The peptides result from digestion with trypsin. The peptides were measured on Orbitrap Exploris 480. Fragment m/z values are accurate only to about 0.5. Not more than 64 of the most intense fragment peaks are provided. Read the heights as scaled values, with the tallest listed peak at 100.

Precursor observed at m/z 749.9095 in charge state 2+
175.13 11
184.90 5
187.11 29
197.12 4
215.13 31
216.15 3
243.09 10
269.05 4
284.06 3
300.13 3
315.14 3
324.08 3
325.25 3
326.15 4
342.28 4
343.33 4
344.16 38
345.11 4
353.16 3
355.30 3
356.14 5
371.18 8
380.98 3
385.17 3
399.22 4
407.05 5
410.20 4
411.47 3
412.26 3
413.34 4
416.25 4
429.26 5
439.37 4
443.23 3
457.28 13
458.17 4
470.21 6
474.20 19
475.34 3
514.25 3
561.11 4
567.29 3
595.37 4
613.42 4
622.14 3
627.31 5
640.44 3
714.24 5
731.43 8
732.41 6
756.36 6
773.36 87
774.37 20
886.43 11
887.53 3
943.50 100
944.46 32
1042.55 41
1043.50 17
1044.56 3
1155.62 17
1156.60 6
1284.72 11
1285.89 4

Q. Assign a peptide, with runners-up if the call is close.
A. TLELVGLPSDAVER, 99%

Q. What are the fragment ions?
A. 175.13 (y1) | 187.11 (a2) | 197.12 (b2-H2O) | 215.13 (b2) | 326.15 (b3-H2O) | 344.16 (b3) | 385.17 (y3-H2O) | 429.26 (a4) | 439.37 (b4-H2O) | 457.28 (b4) | 458.17 (b4 M+1) | 474.20 (y4) | 475.34 (y4 M+1) | 595.37 (b6-H2O) | 613.42 (b6) | 756.36 (y7-NH3) | 773.36 (y7) | 774.37 (y7 M+1) | 886.43 (y8) | 887.53 (y8 M+1) | 943.50 (y9) | 944.46 (y9 M+1) | 1042.55 (y10) | 1043.50 (y10 M+1) | 1155.62 (y11) | 1156.60 (y11 M+1) | 1284.72 (y12) | 1285.89 (y12 M+1)

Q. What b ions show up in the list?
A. b2, b3, b4 and b6.

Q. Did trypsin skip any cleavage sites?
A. No site was missed.

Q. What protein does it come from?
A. Forever young oxidoreductase (FEY, Q8W2K0), residues 356 to 369.

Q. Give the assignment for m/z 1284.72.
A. The identity of the m/z 1284.72 peak is y12: the last 12 residues (ELVGLPSDAVER), charge 1+.